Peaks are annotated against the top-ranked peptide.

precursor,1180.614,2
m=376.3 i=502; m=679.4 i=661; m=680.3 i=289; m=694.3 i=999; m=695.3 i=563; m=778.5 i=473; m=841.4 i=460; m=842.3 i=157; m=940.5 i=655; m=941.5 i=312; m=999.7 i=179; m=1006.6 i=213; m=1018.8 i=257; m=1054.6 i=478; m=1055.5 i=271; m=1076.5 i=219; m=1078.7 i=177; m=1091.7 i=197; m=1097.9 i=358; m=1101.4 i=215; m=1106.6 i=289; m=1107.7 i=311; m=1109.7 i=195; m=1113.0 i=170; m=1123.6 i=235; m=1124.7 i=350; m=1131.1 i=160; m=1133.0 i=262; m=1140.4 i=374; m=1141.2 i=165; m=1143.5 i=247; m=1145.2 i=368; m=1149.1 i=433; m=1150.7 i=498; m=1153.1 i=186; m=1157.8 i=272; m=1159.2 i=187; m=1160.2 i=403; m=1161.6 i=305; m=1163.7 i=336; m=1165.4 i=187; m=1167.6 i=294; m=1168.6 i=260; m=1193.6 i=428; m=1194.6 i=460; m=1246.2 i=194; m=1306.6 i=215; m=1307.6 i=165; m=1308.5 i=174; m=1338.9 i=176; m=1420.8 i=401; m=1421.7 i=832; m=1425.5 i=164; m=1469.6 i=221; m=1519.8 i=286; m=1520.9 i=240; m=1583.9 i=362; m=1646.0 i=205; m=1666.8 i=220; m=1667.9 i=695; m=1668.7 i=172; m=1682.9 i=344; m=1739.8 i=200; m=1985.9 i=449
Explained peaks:
- 376.3: y1
- 679.4: y4
- 778.5: y5
- 1106.6: y8
- 1193.6: y9
- 1306.6: y10
- 1420.8: y11
- 1519.8: y12
- 1666.8: y13
- 694.3: b4
- 841.4: b5
- 940.5: b6
- 1054.6: b7
- 1167.6: b8
- 999.7: y16-18^2
- 680.3: y4 isotope
- 695.3: b4 isotope
- 842.3: b5 isotope
- 941.5: b6 isotope
- 1055.5: b7 isotope
- 1168.6: b8 isotope
- 1307.6: y10 isotope
- 1520.9: y12 isotope
Call: [+229.1629]-DYADFVNLSTNLVGMDK[+229.1629] [99%]
PTMs: a TMT 6/10/11-plex tag on the N-terminus and a TMT 6/10/11-plex tag on K17
Molecular formula: C99[13C]8H168N22[15N]2O33S
Monoisotopic mass: 2359.2135 Da
Explained intensity: 42%
Bond coverage: 9 of 16
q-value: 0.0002
Source protein: Conserved oligomeric Golgi complex subunit 2 (COG2, Q14746)
Location: 67-83
Organism: Homo sapiens
Measured neutral mass: 2359.213 Da
Order taken from the database: D1-D4, T10-L12, G14-D16

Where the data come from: Sampled organism(s): Homo sapiens. Sample conditions: fraction: 17. Digestion enzyme: trypsin. These are CID spectra acquired on Orbitrap Fusion Lumos. MS2 resolution: low (0.5 m/z tolerance).